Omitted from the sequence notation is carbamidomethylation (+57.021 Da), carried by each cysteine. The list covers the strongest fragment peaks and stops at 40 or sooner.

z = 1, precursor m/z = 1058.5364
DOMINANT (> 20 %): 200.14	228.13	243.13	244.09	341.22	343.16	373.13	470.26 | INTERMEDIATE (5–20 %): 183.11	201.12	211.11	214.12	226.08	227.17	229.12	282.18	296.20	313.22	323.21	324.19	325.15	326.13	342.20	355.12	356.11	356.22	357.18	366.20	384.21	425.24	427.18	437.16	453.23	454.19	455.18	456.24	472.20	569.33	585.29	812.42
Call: NLIEVNEEV
Conf.: 0.99
PTMs: none
Molecular formula: C45H75N11O18
Precursor mass error: -0.0 ppm
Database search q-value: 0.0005
Protein match: Vacuolar fusion protein CCZ1 homolog (CCZ1, P86791)
Labelled peaks: 228.13 is b2 | 341.22 is b3 | 470.26 is b4 | 569.33 is b5 | 812.42 is b7 | 229.12 is y2-H2O | 472.20 is y4-H2O | 453.23 is b4-NH3 | 200.14 is a2 | 313.22 is a3 | 214.12 is internal-VN | 226.08 is internal-NE-H2O | 227.17 is internal-LI | 243.13 is internal-IE | 244.09 is internal-NE | 324.19 is internal-IEV-H2O | 325.15 is internal-EVN-H2O | 342.20 is internal-IEV | 343.16 is internal-EVN | 355.12 is internal-NEE-H2O | 356.22 is internal-LIE | 373.13 is internal-NEE | 456.24 is internal-IEVN

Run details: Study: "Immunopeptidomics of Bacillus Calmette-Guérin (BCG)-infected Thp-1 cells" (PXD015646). Experimental condition: organism: Homo sapiens infected with Mycobacterium bovis BCG; strain: THP-1; material: macrophage-like cells (PMA-differentiated); treatment: infection with BCG-GFP; extract: HLA class I-bound peptides (W6/32 immunoprecipitation); fraction: pooled odd HPLC fractions. Data were acquired on peptides that had not been treated with a protease. What were the spectra measured on? Orbitrap Fusion Lumos.